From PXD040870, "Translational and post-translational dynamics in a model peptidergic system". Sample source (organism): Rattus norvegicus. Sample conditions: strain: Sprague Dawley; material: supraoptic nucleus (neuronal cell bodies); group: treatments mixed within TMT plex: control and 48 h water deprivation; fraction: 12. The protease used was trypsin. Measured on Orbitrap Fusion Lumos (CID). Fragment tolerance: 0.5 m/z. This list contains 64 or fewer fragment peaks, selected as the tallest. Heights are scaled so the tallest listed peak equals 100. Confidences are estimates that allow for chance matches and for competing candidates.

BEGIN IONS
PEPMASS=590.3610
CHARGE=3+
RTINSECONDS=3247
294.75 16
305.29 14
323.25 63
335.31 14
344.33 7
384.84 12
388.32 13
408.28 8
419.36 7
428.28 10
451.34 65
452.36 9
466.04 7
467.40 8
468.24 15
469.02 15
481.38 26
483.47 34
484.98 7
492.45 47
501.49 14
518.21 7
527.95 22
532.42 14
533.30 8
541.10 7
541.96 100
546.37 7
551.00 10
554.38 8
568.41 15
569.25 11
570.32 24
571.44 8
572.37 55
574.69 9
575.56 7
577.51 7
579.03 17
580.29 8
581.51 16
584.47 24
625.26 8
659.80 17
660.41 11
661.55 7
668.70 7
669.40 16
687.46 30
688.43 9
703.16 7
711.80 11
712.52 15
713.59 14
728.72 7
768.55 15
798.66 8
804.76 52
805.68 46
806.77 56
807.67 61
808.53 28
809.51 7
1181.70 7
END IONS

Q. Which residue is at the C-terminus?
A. It is lysine (K).

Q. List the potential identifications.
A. [+304.2071]-NLHVSQVVHK[+304.2071] (prob. 99%)

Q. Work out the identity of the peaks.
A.
541.96: b7++
451.34: y1+
492.45: b6++
483.47: b6-H2O++
687.46: y3+
570.32: y2-H2O+
584.47: prec-H2O+++
659.80: b9++
294.75: y2++
669.40: b3+
768.55: b4+ or y4-H2O+
335.31: b3++
532.42: b2+
501.49: y6++
384.84: b4++
551.00: y7++
428.28: b5++
452.36: y1+ isotope
688.43: y3+ isotope
571.44: y2-H2O+ isotope
1181.70: b8+
419.36: b1+
344.33: y3++

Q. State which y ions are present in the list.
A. y1, y2, y3, y6 and y7.